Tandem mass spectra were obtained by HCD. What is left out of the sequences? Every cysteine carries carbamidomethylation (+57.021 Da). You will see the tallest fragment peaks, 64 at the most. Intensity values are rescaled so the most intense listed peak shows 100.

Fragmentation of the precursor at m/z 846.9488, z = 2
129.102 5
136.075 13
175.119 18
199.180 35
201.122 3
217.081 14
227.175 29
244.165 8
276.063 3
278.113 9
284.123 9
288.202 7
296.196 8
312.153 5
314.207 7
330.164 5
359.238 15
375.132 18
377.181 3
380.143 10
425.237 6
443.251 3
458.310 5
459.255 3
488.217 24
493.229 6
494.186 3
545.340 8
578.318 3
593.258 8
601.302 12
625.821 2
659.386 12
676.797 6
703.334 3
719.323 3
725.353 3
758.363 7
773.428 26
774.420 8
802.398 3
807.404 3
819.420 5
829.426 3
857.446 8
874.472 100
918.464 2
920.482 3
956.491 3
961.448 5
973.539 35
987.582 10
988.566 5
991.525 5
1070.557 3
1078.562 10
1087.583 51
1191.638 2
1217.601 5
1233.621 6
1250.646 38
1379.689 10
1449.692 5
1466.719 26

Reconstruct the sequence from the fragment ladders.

The neutral mass calculated from the precursor m/z 846.9488 and charge 2+ is 1691.883 Da.

y ladder (C-terminus first), start = water + proton (19.018):
y1 175.119: +156.101 = R
y2 288.202: +113.083 = L/I
y3 359.238: +71.036 = A
y4 458.310: +99.072 = V
y5 545.340: +87.030 = S
y6 659.386: +114.046 = N
y7 773.428: +114.042 = N
y8 874.472: +101.044 = T
y9 973.539: +99.067 = V
y10 1087.583: +114.044 = N
y11 1250.646: +163.063 = Y
y12 1379.689: +129.043 = E
y13 1466.719: +87.030 = S
Remainder from the last y ion to MH+: 226.17 = possibly L/I + L/I

Starting from a proton (1.007), the b series reads from the N-terminus:
b2 227.175: +226.168 = possibly L/I + L/I
b3 314.207: +87.032 = S
b4 443.251: +129.044 = E
b 819.420: +376.169 = a gap (residues unknown)

Reading, N- to C-terminus: [gap 226.168]SEYNVTNNSVALR (unresolved stretches are given as masses). Mass does not tell L from I, so L stands for either.

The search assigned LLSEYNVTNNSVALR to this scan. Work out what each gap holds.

LL accounts for the 226.168 gap (calc. 226.168).
Calculated mass 1691.884 Da; observed 1691.883 Da.

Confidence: high, 99%
Fragment assignments:
136.075 → imm. Y
175.119 → y(1)
199.180 → a(2)
201.122 → int. LS
217.081 → int. SE
227.175 → b(2)
278.113 → int. YN
288.202 → y(2)
296.196 → b(3)-H2O
312.153 → int. LSE-H2O
314.207 → b(3)
330.164 → int. LSE
359.238 → y(3)
377.181 → int. YNV
380.143 → int. SEY
425.237 → b(4)-H2O
443.251 → b(4)
458.310 → y(4)
493.229 → int. LSEY
494.186 → int. SEYN
545.340 → y(5)
625.821 → y(11)++
659.386 → y(6)
703.334 → b(6)-NH3
725.353 → y(13)-NH3++
773.428 → y(7)
802.398 → b(7)-NH3
819.420 → b(7)
857.446 → y(8)-NH3
874.472 → y(8)
973.539 → y(9)
1070.557 → y(10)-NH3
1087.583 → y(10)
1233.621 → y(11)-NH3
1250.646 → y(11)
1379.689 → y(12)
1449.692 → y(13)-NH3
1466.719 → y(13)